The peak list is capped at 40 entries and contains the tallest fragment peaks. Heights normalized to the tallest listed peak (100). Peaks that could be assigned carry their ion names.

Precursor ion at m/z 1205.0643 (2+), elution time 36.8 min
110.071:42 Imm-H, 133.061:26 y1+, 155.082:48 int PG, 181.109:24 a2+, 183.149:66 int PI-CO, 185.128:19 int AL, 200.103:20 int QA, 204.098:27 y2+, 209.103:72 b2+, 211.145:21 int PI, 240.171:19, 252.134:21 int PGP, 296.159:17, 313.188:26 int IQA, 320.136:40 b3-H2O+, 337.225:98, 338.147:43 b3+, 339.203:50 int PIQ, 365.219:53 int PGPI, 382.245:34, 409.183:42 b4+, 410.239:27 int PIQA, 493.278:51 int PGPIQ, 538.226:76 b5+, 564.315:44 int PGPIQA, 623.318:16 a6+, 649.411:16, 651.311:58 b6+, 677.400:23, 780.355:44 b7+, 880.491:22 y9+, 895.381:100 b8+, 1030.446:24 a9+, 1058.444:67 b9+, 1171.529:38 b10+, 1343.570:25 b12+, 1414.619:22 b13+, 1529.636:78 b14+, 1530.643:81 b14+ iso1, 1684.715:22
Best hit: HAEAELEDYLGDADPGPIQALAN 99%
Calculated mass: 2408.1132 Da
Precursor mass error: +0.4 ppm
Explained intensity: 86%
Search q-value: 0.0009
Neutral mass: 2408.114 Da
Stretches of unproven order: H1-A2, G11-D12, P15-L21

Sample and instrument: This sample is of Haloferax volcanii origin. The study maps the protein-protein interaction network of archaeal translation initiation factors and RNA polymerase subunits in Haloferax volcanii. N-terminally His6-tagged baits were overproduced in deletion or wild-type strains, affinity isolated under high salt, and co-isolated proteins identified by LC-MS/MS, with DHFR-overproducing and empty-vector strains as negative controls, in three biological replicates. Sample conditions: material: cytoplasmic extract, nickel affinity eluate; extract: His6-tag co-affinity isolation, tryptic digest. The digest was prepared with trypsin. Data were collected with HCD fragmentation on LTQ Orbitrap Velos.